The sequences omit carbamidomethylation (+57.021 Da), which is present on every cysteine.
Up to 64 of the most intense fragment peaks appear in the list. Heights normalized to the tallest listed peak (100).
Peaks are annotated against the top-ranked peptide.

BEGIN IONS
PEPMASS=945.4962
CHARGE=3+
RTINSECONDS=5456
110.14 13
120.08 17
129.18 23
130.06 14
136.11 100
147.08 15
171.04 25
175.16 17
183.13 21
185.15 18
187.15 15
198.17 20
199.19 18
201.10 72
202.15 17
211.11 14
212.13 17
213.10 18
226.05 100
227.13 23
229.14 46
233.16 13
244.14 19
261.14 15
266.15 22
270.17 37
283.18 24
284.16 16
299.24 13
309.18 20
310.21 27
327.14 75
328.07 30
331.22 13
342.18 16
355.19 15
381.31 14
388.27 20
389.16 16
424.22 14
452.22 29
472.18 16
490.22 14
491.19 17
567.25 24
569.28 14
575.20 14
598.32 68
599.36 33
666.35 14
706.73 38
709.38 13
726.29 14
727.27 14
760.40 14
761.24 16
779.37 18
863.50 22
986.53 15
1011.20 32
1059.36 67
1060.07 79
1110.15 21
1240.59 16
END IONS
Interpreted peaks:
136.11 → immonium Y
201.10 → a2
598.32 → y6
1059.36 → y20^2
229.14 → b2
706.73 → y20^3
599.36 → y6 iso1
129.18 → y1-H2O
863.50 → y8
388.27 → y4
120.08 → immonium F
147.08 → y1
986.53 → b18^2
726.29 → y7 or y13^2
211.11 → b2-H2O
110.14 → immonium H
331.22 → y3
709.38 → y7-NH3
Matches:
1) DIYPQTPPAADDVLVTFQHQPLGLAK: highly likely
Modifications: none | Theoretical neutral mass: 2833.4650 Da | Precursor error: +0.6 ppm | Intensity explained: 36% | Bonds covered: 7 of 25 | Residues whose order the peaks leave open: D1-I2, Y3-T6, P7-Q18, H19-Q20, P21-L22, L24-A25

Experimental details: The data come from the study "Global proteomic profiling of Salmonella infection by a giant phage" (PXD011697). Species sampled: Salmonella phage SPN3US. The digestion used trypsin. For these measurements the instrument was Orbitrap Fusion Lumos. Fragment m/z values are accurate only to about 0.5.